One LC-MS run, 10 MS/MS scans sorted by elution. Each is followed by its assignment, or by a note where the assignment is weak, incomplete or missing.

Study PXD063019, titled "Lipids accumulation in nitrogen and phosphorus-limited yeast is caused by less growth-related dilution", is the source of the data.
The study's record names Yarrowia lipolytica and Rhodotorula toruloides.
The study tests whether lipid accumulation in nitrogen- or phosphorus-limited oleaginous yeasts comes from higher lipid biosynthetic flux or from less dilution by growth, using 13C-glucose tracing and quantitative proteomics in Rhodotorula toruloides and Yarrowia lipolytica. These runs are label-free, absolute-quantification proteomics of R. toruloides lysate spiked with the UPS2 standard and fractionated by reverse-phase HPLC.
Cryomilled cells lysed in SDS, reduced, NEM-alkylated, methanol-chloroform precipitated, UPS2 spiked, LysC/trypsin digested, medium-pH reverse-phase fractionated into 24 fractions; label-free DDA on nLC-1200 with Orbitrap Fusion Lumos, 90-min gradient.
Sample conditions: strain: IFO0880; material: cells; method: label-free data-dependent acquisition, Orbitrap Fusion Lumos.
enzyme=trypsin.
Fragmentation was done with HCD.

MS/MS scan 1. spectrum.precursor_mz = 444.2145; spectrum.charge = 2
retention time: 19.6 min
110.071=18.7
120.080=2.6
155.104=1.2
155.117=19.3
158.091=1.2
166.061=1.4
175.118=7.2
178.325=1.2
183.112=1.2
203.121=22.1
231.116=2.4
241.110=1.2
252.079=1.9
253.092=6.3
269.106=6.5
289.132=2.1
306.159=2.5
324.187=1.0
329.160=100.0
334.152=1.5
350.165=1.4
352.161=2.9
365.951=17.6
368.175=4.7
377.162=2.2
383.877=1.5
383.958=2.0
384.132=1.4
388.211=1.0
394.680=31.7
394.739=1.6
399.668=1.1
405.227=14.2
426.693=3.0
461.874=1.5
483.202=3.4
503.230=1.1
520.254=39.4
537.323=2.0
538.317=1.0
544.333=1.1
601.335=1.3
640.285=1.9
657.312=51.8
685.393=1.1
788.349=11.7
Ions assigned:
  175.118 y1
  306.159 y2
  405.227 y3
  520.254 y4
  657.312 y5
  329.160 y5^2
  788.349 y6
  394.680 y6^2
  231.116 b2
  368.175 b3
  483.202 b4
  158.091 y1-NH3
  289.132 y2-NH3
  503.230 y4-NH3
  640.285 y5-NH3
  350.165 b3-H2O
  203.121 a2
  241.110 internal-MH-CO
  253.092 internal-HD
  269.106 internal-MH
  352.161 internal-HDV
  384.132 internal-MHD
  110.071 imm H
Candidate: VMHDVMR - 99%

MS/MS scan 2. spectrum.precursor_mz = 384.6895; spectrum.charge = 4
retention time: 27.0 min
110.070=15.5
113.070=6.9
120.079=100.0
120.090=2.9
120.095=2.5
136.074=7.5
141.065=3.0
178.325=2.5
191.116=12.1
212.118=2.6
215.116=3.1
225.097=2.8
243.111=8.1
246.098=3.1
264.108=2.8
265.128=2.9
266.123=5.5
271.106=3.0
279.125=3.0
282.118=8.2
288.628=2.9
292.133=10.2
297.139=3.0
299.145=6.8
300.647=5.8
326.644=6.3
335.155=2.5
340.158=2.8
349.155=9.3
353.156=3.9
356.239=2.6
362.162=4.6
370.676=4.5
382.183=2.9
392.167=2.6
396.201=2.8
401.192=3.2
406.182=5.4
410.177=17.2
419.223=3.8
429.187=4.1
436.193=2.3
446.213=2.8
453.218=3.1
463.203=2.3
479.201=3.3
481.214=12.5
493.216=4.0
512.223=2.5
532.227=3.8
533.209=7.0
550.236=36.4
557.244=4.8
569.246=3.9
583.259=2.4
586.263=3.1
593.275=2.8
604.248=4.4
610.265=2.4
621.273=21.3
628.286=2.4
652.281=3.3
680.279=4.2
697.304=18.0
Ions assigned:
  419.223 y4
  396.201 b7^2
  429.187 internal-HQY
  110.070 imm H
  120.079 imm F
  136.074 imm Y
Candidate: ALGHFHQYYSGQK - 60%

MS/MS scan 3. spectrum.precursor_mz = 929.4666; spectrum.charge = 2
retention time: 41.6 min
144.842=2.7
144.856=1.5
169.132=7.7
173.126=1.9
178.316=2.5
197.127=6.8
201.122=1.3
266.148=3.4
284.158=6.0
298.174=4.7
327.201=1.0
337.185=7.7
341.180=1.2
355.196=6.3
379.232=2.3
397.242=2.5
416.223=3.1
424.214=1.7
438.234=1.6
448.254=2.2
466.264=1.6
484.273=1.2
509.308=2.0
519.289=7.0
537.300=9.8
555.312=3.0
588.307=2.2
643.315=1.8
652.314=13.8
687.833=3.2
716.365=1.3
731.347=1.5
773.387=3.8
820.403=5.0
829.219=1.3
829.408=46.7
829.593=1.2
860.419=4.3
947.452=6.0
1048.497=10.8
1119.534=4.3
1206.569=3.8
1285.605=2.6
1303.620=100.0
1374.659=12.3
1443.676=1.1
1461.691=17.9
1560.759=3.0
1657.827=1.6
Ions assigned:
  416.223 y4
  588.307 y6
  716.365 y8
  773.387 y9
  860.419 y10
  947.452 y11
  1048.497 y12
  1119.534 y13
  1206.569 y14
  1303.620 y15
  652.314 y15^2
  1374.659 y16
  687.833 y16^2
  1461.691 y17
  731.347 y17^2
  1560.759 y18
  829.408 y19^2
  201.122 b2
  298.174 b3
  397.242 b4
  484.273 b5
  555.312 b6
  1285.605 y15-H2O
  643.315 y15-H2O^2
  1443.676 y17-H2O
  820.403 y19-H2O^2
  379.232 b4-H2O
  466.264 b5-H2O
  537.300 b6-H2O
  173.126 a2
  169.132 internal-PV-CO
  197.127 internal-PV
  266.148 internal-PVS-H2O
  284.158 internal-PVS
  355.196 internal-PVSA
Candidate: SLPVSAPSATSSGGATAGPSR - 99%

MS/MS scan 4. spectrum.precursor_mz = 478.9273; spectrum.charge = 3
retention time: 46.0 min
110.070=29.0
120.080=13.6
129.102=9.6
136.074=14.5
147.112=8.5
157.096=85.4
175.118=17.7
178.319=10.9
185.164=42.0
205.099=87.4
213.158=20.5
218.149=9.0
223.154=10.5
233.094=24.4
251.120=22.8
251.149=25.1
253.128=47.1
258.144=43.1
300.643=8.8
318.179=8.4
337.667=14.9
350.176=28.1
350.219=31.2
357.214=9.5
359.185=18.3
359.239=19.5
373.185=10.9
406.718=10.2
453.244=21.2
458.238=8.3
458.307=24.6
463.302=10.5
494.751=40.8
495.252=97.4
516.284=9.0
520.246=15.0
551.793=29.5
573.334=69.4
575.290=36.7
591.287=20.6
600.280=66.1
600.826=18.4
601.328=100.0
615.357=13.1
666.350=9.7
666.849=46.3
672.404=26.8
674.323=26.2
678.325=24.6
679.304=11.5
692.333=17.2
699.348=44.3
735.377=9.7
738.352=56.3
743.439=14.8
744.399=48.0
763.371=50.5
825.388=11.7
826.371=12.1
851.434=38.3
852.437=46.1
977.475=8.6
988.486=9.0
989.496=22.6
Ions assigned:
  175.118 y1
  359.239 y3
  458.307 y4
  573.334 y5
  672.404 y6
  743.439 y7
  520.246 b4
  591.287 b5
  692.333 b6
  763.371 b7
  674.323 b6-H2O
  337.667 b6-H2O^2
  373.185 b7-H2O^2
  735.377 a7
  136.074 imm Y
Candidate: REYAATAVDVIAR - 99%

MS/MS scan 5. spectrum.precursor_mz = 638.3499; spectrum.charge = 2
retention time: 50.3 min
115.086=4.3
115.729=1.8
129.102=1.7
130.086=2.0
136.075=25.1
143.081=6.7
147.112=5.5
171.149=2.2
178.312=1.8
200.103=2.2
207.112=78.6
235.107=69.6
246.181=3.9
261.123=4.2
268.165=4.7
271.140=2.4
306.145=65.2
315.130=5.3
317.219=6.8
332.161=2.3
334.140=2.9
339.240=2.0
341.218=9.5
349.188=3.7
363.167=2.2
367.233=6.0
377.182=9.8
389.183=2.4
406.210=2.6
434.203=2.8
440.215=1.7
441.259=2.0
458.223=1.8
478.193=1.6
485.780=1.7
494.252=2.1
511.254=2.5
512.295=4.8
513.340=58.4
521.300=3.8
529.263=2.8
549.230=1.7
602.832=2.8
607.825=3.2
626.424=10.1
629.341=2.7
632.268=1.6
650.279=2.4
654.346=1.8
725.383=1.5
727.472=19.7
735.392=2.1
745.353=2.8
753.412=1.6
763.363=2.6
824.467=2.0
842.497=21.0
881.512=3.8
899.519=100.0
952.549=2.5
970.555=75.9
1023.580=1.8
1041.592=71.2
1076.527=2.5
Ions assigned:
  147.112 y1
  246.181 y2
  317.219 y3
  513.340 y5
  626.424 y6
  727.472 y7
  842.497 y8
  899.519 y9
  970.555 y10
  485.780 y10^2
  1041.592 y11
  521.300 y11^2
  602.832 y12^2
  235.107 b2
  306.145 b3
  377.182 b4
  434.203 b5
  549.230 b6
  650.279 b7
  763.363 b8
  129.102 y1-H2O
  130.086 y1-NH3
  881.512 y9-H2O
  441.259 y9-H2O^2
  952.549 y10-H2O
  1023.580 y11-H2O
  512.295 y11-H2O^2
  632.268 b7-H2O
  745.353 b8-H2O
  207.112 a2
  349.188 a4
  406.210 a5
  629.341 precursor-H2O^2
  115.086 internal-AA-CO
  143.081 internal-AA
  200.103 internal-AAG
  268.165 internal-PVA
  315.130 internal-AAGD
  363.167 internal-YAAG
  367.233 internal-PVAV
  136.075 imm Y
Candidate: AYAAGDTIPVAVK - 99%

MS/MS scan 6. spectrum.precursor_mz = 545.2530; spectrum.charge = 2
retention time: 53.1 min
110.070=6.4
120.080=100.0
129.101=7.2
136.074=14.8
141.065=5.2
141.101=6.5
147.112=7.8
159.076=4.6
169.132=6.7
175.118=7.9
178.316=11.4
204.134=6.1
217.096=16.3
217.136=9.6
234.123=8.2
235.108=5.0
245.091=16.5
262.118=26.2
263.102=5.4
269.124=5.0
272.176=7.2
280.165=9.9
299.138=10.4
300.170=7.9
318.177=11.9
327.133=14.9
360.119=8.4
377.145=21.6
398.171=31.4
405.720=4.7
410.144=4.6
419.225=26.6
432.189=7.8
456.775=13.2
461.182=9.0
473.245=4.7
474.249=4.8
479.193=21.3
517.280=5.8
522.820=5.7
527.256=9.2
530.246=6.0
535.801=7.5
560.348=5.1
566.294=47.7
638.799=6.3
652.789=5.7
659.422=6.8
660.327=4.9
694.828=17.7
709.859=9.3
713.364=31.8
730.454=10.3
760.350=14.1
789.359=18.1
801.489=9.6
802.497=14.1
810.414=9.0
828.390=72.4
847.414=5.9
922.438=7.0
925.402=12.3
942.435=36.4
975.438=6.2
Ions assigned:
  147.112 y1
  204.134 y2
  318.177 y3
  419.225 y4
  566.294 y5
  713.364 y6
  828.390 y7
  942.435 y8
  262.118 b2
  377.145 b3
  129.101 y1-H2O
  245.091 b2-NH3
  360.119 b3-NH3
  234.123 a2
  235.108 internal-DF-CO
  263.102 internal-DF
  120.080 imm F
Candidate: FNDFFTNGK - 99%

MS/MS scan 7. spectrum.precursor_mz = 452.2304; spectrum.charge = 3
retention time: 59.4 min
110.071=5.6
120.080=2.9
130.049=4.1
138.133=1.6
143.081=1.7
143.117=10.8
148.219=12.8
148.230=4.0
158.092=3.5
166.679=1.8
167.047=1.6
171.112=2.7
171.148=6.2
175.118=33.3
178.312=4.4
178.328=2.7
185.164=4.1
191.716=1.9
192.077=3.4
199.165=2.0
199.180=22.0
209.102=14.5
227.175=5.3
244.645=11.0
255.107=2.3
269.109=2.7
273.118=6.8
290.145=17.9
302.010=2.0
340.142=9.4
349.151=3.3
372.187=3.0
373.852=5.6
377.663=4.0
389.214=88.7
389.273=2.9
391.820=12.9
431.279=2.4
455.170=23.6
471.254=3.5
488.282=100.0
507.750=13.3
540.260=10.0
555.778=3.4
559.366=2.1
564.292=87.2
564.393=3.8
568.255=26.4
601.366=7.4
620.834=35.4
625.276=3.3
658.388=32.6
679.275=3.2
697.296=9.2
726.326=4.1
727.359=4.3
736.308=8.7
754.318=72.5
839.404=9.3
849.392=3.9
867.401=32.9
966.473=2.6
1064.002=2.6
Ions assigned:
  175.118 y1
  290.145 y2
  389.214 y3
  488.282 y4
  244.645 y4^2
  601.366 y5
  658.388 y6
  209.102 b2
  340.142 b3
  455.170 b4
  568.255 b5
  697.296 b6
  349.151 b6^2
  754.318 b7
  377.663 b7^2
  867.401 b8
  966.473 b9
  158.092 y1-NH3
  273.118 y2-NH3
  372.187 y3-NH3
  471.254 y4-NH3
  736.308 b7-H2O
  849.392 b8-H2O
  540.260 a5
  726.326 a7
  839.404 a8
  143.117 internal-GL-CO
  171.112 internal-GL
  269.109 internal-HM
  110.071 imm H
Candidate: AHMDLEGLVVDR - 99%

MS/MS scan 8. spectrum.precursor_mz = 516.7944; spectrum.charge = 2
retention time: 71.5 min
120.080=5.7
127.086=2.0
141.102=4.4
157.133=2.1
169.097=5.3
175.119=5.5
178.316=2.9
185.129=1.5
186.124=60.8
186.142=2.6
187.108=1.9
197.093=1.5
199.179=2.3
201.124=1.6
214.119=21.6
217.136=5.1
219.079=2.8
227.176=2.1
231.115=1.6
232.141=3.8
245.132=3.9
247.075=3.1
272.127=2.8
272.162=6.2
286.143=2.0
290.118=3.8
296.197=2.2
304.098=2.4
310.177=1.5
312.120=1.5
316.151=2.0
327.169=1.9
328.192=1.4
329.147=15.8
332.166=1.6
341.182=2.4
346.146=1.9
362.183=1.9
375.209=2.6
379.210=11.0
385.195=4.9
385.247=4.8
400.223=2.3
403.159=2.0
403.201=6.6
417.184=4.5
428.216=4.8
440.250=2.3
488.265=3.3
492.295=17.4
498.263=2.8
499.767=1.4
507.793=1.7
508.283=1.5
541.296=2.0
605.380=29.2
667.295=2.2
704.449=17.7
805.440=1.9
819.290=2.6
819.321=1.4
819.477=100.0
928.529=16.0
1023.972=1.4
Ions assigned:
  175.119 y1
  232.141 y2
  379.210 y3
  492.295 y4
  605.380 y5
  704.449 y6
  819.477 y7
  214.119 b2
  329.147 b3
  428.216 b4
  541.296 b5
  362.183 y3-NH3
  197.093 b2-NH3
  312.120 b3-NH3
  186.124 a2
  400.223 a4
  507.793 precursor-H2O^2
  508.283 precursor-NH3^2
  199.179 internal-LI-CO
  227.176 internal-LI
  120.080 imm F
Candidate: NVDVLIFGR - 99%

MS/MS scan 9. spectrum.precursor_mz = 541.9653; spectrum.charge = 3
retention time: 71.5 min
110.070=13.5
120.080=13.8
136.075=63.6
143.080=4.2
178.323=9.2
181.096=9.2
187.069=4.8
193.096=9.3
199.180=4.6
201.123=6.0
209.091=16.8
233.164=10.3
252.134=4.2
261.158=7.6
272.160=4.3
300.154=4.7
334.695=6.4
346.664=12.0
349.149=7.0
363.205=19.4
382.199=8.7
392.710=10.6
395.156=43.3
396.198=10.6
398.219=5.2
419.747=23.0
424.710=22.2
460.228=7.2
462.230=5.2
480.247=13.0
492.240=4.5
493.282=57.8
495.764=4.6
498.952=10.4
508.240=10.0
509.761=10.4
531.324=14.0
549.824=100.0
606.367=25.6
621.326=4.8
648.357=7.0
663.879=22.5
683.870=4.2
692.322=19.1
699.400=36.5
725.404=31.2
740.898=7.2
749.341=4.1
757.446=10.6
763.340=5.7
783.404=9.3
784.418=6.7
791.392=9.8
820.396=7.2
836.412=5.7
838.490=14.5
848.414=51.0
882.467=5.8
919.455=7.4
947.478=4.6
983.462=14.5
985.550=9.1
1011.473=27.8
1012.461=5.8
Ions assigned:
  531.324 y5
  334.695 y6^2
  725.404 y7
  363.205 y7^2
  838.490 y8
  419.747 y8^2
  985.550 y9
  493.282 y9^2
  549.824 y10^2
  606.367 y11^2
  663.879 y12^2
  699.400 y13^2
  498.952 y14^3
  209.091 b2-H2O
  395.156 b4-H2O
  508.240 b5-H2O
  621.326 b6-H2O
  187.069 internal-AD
  233.164 internal-LF-CO
  261.158 internal-LF
  300.154 internal-ADI
  110.070 imm H
  120.080 imm F
Candidate: EPADILFIGHGSVIR - 99%

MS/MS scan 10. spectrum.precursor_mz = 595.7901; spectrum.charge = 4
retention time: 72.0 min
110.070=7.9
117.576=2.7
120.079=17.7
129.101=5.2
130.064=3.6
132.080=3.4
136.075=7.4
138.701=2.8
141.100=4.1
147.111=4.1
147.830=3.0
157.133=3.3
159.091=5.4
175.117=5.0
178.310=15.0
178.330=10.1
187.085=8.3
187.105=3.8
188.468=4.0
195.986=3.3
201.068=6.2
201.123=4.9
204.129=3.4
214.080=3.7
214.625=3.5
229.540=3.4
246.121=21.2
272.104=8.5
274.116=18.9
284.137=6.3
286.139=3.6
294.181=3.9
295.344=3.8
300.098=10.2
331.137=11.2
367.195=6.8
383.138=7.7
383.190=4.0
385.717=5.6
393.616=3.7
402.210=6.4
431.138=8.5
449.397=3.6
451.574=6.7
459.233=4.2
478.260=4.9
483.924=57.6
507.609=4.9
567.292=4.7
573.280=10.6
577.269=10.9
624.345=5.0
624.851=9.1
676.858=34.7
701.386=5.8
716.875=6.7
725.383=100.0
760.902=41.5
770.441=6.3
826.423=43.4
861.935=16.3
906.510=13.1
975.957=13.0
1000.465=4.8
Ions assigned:
  175.117 y1
  676.858 y12^2
  451.574 y12^3
  725.383 y13^2
  483.924 y13^3
  760.902 y14^2
  507.609 y14^3
  826.423 y15^2
  861.935 y16^2
  274.116 b2
  331.137 b3
  716.875 y13-NH3^2
  246.121 a2
  272.104 internal-C(nem)A-CO
  300.098 internal-C(nem)A
  367.195 internal-APPT
  431.138 internal-C(nem)AM
  110.070 imm H
  120.079 imm F
  159.091 imm W
Candidate: SWGVC(nem)AMAPPTGLRFPTHGNR - 90%